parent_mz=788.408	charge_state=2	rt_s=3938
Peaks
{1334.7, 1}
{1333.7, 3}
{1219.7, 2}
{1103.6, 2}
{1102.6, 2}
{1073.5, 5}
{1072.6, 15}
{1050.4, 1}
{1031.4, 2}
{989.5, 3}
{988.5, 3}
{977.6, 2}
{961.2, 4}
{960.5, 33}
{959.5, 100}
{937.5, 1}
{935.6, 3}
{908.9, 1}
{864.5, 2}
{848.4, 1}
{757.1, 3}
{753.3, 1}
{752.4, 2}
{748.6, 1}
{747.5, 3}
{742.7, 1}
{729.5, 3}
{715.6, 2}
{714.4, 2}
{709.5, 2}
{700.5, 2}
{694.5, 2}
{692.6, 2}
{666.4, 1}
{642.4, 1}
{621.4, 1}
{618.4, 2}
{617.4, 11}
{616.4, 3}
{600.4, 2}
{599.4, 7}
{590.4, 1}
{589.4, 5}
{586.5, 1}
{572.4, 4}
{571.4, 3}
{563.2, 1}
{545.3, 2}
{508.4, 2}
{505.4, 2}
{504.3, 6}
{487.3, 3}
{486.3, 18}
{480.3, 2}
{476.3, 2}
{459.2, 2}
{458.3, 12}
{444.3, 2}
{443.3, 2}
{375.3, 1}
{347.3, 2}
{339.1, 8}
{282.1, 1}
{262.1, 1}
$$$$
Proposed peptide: EIGGFIPDMAAEVVK (0.99)
Modified residues: none; Formula: C71H114N16O22S; Theoretical neutral mass: 1574.8014 Da; Intensity explained: 60%; Backbone bonds with an ion: 7 of 14; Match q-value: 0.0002; Protein: methylcrotonoyl-CoA carboxylase (TCDM_00642, V5BWB7); Precursor neutral mass: 1574.801 Da
Peak identities:
545.3  y5
616.4  y6
747.5  y7
959.5  y9
1072.6  y10
1333.7  y13
504.3  b5
617.4  b6
714.4  b7
729.5  y7-18
339.1  b4-18
486.3  b5-18
589.4  a6
487.3  b5-18+i
505.4  b5+i
618.4  b6+i
748.6  y7+i
1073.5  y10+i
1334.7  y13+i

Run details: Source organism: Trypanosoma cruzi Dm28c. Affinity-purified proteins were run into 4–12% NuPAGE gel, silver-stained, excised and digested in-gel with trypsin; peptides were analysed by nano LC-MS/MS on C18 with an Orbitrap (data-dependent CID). Recorded for this sample: strain: Dm28c; genotype: wild type. Digestion: trypsin. Instrument used: LTQ Orbitrap XL ETD. Fragment tolerance: 0.5 m/z.